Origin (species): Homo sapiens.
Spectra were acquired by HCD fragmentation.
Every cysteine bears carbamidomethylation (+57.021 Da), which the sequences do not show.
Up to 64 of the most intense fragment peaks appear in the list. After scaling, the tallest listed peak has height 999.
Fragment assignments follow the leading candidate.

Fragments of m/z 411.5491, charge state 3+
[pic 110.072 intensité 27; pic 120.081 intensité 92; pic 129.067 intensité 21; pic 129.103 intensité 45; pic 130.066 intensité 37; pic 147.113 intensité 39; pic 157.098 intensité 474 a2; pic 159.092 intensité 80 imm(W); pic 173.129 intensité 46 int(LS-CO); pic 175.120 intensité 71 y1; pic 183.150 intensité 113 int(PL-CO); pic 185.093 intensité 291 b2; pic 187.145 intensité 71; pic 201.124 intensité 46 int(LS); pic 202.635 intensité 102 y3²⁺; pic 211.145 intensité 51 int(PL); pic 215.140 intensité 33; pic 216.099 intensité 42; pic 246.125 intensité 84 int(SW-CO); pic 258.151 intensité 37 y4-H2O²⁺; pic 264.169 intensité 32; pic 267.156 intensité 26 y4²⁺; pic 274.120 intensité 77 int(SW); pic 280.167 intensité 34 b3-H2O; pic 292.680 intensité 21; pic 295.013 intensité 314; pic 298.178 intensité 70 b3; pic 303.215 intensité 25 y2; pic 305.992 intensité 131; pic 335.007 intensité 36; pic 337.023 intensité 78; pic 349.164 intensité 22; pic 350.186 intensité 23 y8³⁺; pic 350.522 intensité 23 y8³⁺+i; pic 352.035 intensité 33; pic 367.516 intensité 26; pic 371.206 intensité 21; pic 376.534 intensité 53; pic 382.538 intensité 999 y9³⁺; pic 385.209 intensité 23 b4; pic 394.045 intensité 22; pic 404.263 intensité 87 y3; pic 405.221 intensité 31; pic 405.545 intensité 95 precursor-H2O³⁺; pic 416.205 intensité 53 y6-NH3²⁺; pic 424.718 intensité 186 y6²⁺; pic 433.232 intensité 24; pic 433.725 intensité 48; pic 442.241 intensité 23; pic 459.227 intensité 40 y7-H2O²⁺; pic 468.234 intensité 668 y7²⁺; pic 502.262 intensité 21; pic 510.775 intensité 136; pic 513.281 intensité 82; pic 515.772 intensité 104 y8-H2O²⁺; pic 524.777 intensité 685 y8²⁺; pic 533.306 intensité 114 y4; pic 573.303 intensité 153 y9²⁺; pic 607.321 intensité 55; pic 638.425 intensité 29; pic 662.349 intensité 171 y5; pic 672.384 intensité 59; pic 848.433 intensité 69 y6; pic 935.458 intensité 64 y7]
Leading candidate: SPLSWEETKR
Estimated probability: 0.99
Runners-up: none found
Monoisotopic mass: 1231.6197 Da | Backbone bonds with an ion: 9 of 9 | Source protein: Glutamate--cysteine ligase catalytic subunit (GCLC, P48506) | Residues: 8-17